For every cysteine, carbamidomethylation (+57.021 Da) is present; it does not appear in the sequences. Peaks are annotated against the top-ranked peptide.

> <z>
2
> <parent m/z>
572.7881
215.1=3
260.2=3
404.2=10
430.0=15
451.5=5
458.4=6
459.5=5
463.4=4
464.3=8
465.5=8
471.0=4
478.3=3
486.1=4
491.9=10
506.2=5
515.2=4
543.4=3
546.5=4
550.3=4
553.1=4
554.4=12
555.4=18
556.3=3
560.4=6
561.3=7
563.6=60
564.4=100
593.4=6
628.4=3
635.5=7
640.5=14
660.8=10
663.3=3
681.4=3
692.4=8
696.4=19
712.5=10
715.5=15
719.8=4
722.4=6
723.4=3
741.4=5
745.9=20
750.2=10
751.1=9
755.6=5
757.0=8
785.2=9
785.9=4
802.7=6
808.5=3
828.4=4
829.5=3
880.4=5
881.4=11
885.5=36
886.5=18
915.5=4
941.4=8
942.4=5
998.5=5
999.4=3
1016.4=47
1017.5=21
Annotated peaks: 464.3 y4; 593.4 y5; 722.4 y6; 885.5 y7; 1016.4 y8; 260.2 b2; 681.4 b5; 828.4 b6; 941.4 b7; 663.3 b5-H2O; 563.6 prec-H2O++; 723.4 y6 isotope; 886.5 y7 isotope; 942.4 b7 isotope; 1017.5 y8 isotope
Best match: KMYEEFLGK (0.99)
Modifications: none
Chemical formula: C53H81N11O15S
Monoisotopic mass: 1143.5634 Da
Mass error: -1.6 ppm
Backbone bonds with an ion: 7 of 8
Order not fixed by the main ion series: G8-K9

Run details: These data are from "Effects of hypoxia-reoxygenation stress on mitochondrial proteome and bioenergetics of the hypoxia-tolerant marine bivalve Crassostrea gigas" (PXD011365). Sample species: Magallana gigas. Proteolysis was carried out with trypsin. Fragments were measured at unit resolution, so match them within 0.5 m/z.